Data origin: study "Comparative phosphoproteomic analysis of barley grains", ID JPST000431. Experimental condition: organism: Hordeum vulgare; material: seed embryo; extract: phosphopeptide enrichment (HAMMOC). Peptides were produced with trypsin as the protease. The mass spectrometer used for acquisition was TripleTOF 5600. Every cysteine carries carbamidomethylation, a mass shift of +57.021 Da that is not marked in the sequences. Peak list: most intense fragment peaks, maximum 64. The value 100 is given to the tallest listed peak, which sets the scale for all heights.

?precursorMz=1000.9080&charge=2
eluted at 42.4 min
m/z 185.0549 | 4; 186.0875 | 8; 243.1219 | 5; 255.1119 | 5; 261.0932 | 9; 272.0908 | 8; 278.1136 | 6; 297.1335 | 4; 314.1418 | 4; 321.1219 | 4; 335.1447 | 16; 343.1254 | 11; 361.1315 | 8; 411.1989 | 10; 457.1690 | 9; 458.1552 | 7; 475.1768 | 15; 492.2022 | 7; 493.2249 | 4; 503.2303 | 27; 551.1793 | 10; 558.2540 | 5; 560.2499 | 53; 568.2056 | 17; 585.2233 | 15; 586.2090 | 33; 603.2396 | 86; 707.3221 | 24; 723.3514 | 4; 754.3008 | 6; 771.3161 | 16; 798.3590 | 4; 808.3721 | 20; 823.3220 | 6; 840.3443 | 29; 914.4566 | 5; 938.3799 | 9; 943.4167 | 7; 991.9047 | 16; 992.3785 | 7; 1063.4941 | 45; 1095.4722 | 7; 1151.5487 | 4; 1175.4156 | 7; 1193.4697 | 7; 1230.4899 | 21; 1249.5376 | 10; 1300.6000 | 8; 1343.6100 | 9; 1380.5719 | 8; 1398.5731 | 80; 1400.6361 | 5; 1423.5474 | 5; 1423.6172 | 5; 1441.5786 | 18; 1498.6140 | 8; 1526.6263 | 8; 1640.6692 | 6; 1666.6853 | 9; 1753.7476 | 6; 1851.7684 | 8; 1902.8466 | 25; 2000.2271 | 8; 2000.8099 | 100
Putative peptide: DSSANQPAS(+79.97)PGTTFGPAGQM
Assignment confidence: 0.99
Error: +1.6 ppm
Intensity explained: 83%
Bond coverage: 12 of 19
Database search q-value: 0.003
Precursor neutral mass: 1999.801 Da
Ions assigned:
b2-H2O+	185.0549
AN internal	186.0875
y2-NH3+	261.0932
b3-H2O+	272.0908
y2+	278.1136
y3+	335.1447
b4-H2O+	343.1254
b4+	361.1315
ANQP internal	411.1989
b5-H2O+	457.1690
b5-NH3+	458.1552
b5+	475.1768
y5+	503.2303
y6+	560.2499
b6-H2O+	585.2233
b6-NH3+	586.2090
b6+	603.2396
y7+	707.3221
b8-NH3+	754.3008
b8+	771.3161
y8+	808.3721
b9-H3PO4+	840.3443
parent-H2O++	991.9047
parent-NH3++	992.3785
y11+	1063.4941
b12-H3PO4+	1095.4722
b12-H2O+	1175.4156
b12+	1193.4697
y12+	1230.4899
y14-H3PO4+	1300.6000
b14-H3PO4+	1343.6100
y14-H2O+	1380.5719
y14+	1398.5731
b14-H2O+	1423.5474
b14+	1441.5786
b15+	1498.6140
y15+	1526.6263
y16+	1640.6692
b17+	1666.6853
b19-H3PO4+	1753.7476
b19+	1851.7684
parent+	2000.8099